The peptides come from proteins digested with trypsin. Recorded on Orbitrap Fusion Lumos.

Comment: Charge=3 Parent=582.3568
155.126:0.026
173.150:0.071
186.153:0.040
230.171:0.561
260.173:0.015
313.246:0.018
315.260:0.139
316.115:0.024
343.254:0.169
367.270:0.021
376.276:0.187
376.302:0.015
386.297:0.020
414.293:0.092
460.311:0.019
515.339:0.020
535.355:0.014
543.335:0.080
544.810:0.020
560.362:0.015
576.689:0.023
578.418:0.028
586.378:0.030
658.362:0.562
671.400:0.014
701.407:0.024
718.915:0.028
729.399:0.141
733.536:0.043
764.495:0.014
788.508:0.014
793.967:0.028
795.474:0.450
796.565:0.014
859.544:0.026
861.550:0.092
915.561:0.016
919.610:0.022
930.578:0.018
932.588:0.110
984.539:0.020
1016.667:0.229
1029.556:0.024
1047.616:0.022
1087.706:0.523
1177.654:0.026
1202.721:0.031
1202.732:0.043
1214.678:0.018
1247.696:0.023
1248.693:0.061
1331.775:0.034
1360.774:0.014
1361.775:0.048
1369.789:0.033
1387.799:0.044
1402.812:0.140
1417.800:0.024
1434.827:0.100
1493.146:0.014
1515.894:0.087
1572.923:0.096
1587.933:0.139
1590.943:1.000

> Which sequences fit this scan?
[+229.1629]-LAEDAPWK[+229.1629]K[+229.1629] - firm

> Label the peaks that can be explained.
b4+ at 658.362, tag ion at 230.171, y5+ at 1087.706, y4+ at 1016.667, y1+ at 376.276, b1+ at 343.254, b5+ at 729.399, y8+ at 1402.812, a1+ at 315.260, b2+ at 414.293, b3+ at 543.335, y2+ at 733.536, y6+ at 1202.732, y7+ at 1331.775, b8+ at 1369.789, a5+ at 701.407, internal AED at 316.115, y3+ at 919.610, y2++ at 367.270, a3+ at 515.339, a2+ at 386.297, y3++ at 460.311